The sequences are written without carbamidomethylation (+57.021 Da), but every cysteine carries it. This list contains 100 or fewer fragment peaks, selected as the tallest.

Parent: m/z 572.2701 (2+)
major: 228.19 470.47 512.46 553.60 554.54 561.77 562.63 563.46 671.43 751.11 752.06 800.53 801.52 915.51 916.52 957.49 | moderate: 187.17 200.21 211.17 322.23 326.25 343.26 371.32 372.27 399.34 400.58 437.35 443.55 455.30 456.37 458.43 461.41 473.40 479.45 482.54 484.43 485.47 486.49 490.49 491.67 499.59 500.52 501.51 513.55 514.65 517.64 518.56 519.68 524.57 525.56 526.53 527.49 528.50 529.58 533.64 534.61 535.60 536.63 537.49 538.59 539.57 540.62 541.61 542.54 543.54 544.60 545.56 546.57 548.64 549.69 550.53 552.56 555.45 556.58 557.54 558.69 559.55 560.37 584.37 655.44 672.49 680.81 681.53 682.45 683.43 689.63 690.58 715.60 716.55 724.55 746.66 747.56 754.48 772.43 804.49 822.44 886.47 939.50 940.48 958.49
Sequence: SVANTSFDFR - 99%
Calculated mass: 1142.5356 Da; Precursor error: -8.7 ppm; Cleavages seen: 7 of 9; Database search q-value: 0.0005; Observed mass: 1142.526 Da; Residues the ladder does not order: S1-V2, F9-R10
Ion assignments:
  322.23 y2
  437.35 y3
  584.37 y4
  671.43 y5
  772.43 y6
  886.47 y7
  957.49 y8
  479.45 y8^2
  187.17 b2
  372.27 b4
  560.37 b6
  822.44 b8
  754.48 y6-H2O
  939.50 y8-H2O
  940.48 y8-NH3
  455.30 b5-H2O
  456.37 b5-NH3
  672.49 y5 M+1
  958.49 y8 M+1

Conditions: Proteins were proteolysed with trypsin. Acquisition was done on LTQ Orbitrap Velos. Expect fragment mass errors of up to 0.5 m/z.